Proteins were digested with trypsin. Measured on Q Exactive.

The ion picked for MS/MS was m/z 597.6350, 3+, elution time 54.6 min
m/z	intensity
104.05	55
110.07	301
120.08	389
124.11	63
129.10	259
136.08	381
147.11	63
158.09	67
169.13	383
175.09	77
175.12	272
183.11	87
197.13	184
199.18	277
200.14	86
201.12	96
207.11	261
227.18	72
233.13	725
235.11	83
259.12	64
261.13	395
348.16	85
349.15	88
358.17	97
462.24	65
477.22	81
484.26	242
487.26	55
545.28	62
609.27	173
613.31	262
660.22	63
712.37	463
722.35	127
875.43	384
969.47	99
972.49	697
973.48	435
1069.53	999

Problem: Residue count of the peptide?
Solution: It contains 15 residues.

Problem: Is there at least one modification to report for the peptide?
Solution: Yes, oxidation on M1.

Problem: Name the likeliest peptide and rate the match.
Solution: M[Oxidation]ISFNIPPYVETAHR
Confidence in the match: 0.99
Alternatives: none

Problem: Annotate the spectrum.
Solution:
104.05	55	imm M
110.07	301	imm H
120.08	389	imm F
124.11	63	n/a
129.10	259	n/a
136.08	381	imm Y
147.11	63	n/a
158.09	67	y1-NH3
169.13	383	n/a
175.09	77	n/a
175.12	272	y1
183.11	87	int IS-H2O
197.13	184	b2-CH4SO
199.18	277	n/a
200.14	86	n/a
201.12	96	int IS
207.11	261	int SF-CO
227.18	72	n/a
233.13	725	a2
235.11	83	int SF
259.12	64	n/a
261.13	395	b2
348.16	85	b3
349.15	88	int SFN
358.17	97	int PPY
462.24	65	n/a
477.22	81	b4-H2O
484.26	242	y4
487.26	55	n/a
545.28	62	n/a
609.27	173	b5
613.31	262	y5
660.22	63	n/a
712.37	463	y6
722.35	127	b6
875.43	384	y7
969.47	99	n/a
972.49	697	y8
973.48	435	n/a
1069.53	999	y9

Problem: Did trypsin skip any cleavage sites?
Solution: None present.

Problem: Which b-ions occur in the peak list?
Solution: b2, b3, b5 and b6.

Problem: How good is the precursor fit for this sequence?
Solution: Calc. m/z 597.6347, error +0.6 ppm.